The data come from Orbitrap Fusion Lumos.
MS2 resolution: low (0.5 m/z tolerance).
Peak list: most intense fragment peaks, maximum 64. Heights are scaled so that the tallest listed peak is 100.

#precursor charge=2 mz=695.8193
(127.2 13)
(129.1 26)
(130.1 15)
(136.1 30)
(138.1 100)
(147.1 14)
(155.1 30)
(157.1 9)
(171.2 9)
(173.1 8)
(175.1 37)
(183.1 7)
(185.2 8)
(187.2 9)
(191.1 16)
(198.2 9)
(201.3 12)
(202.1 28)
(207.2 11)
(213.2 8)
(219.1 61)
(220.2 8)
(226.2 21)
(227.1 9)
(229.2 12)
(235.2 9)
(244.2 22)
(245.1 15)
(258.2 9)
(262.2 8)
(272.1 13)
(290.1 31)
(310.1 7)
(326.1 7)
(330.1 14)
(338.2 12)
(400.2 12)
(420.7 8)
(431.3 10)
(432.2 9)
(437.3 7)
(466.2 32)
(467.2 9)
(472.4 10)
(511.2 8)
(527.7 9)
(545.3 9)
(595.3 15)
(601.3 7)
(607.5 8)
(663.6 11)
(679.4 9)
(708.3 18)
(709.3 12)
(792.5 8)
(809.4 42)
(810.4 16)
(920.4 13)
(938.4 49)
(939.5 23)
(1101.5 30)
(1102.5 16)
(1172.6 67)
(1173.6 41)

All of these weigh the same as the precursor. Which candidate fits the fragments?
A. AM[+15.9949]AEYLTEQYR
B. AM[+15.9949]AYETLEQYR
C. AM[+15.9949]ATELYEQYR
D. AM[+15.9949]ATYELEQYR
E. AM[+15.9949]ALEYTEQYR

AM[+15.9949]AYETLEQYR, listed as B. Matched b and y ions stand at 9 for A, 11 for B, 8 for C, 9 for D and 8 for E.

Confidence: 0.99
Marked peaks: {"136.1": "immonium Y", "157.1": "y1-H2O", "175.1": "y1", "191.1": "a2", "219.1": "b2", "262.2": "a3", "272.1": "b3-H2O", "290.1": "b3", "338.2": "y2", "466.2": "y3", "467.2": "y3 iso1", "595.3": "y4", "708.3": "y5", "792.5": "y6-NH3", "809.4": "y6", "810.4": "y6 iso1", "938.4": "y7", "939.5": "y7 iso1", "1101.5": "y8", "1102.5": "y8 iso1", "1172.6": "y9", "1173.6": "y9 iso1"}